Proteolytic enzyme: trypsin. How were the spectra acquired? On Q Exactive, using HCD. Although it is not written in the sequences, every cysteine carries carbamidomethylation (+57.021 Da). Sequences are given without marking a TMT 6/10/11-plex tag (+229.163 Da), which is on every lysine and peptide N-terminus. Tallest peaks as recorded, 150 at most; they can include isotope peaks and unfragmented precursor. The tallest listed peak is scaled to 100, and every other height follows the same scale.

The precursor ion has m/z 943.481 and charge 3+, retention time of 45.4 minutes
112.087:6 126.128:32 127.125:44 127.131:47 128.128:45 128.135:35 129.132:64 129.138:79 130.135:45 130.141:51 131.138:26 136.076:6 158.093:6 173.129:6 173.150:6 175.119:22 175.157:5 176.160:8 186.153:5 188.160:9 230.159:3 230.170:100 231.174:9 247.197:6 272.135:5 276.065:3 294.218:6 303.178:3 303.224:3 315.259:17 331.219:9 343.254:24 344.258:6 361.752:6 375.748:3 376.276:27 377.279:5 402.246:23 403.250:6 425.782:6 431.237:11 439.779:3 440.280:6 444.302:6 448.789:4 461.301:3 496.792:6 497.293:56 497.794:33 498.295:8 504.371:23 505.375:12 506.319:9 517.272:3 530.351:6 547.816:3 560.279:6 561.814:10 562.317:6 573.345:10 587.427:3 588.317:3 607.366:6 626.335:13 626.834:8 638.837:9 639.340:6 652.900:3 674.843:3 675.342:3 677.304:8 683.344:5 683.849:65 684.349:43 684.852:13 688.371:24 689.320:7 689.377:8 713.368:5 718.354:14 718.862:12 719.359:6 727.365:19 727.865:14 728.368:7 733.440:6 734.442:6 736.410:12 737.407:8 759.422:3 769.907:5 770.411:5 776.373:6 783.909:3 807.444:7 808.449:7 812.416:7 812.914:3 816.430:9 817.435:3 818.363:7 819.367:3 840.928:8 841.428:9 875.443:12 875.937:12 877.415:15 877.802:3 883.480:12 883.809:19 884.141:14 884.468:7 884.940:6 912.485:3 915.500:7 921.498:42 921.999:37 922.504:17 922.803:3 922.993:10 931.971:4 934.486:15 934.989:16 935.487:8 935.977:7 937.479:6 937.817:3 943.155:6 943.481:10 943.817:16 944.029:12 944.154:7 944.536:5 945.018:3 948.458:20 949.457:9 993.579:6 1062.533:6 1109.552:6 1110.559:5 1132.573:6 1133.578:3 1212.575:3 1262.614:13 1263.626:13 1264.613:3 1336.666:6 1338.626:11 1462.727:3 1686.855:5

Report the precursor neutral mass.
2827.421 Da. Working: subtract the proton mass 1.00728 from the m/z, then multiply by 3.

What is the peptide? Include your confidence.
KYQN[Deamidated]EEDSLGGSLATVCDINR (prob. 0.95)

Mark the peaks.
mz,ion
112.09,Imm-R-NH3
126.13,reporter ion
127.13,reporter ion
127.13,reporter ion
128.13,reporter ion
128.14,reporter ion
129.13,reporter ion
129.14,reporter ion
130.14,reporter ion
130.14,reporter ion
131.14,reporter ion
136.08,Imm-Y
158.09,y1-NH3
175.12,y1
230.17,tag ion
231.17,tag ion isotope
272.14,y2-NH3
294.22,b1²⁺
375.75,b2²⁺
402.25,y3
403.25,y3 isotope
439.78,b3²⁺
497.29,b4²⁺
497.79,b4²⁺ isotope
498.30,b4²⁺ 2nd isotope
517.27,y4
561.81,b5²⁺
562.32,b5²⁺ isotope
587.43,b1
626.34,b6²⁺
626.83,b6²⁺ isotope
674.84,b7-H2O²⁺
675.34,b7-NH3²⁺
677.30,y5
683.85,b7²⁺
684.35,b7²⁺ isotope
684.85,b7²⁺ 2nd isotope
718.35,b8-H2O²⁺
718.86,b8-H2O²⁺ isotope
719.36,b8-H2O²⁺ 2nd isotope
727.37,b8²⁺
727.87,b8²⁺ isotope
728.37,b8²⁺ 2nd isotope
776.37,y6
783.91,b9²⁺
812.42,b10²⁺
812.91,b10²⁺ isotope
840.93,b11²⁺
841.43,b11²⁺ isotope
875.44,b12-H2O²⁺
875.94,b12-H2O²⁺ isotope
877.42,y7
937.48,p-H2O³⁺
937.82,p-H2O³⁺ isotope
943.48,p³⁺
943.82,p³⁺ isotope
944.15,p³⁺ 2nd isotope
948.46,y8
949.46,y8 isotope
993.58,b4
1262.61,y12
1263.63,y12 isotope
1462.73,y14

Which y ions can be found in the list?
y1, y3, y4, y5, y6, y7, y8, y12 and y14.

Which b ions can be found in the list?
b1, b2, b3, b4, b5, b6, b7, b8, b9, b10 and b11.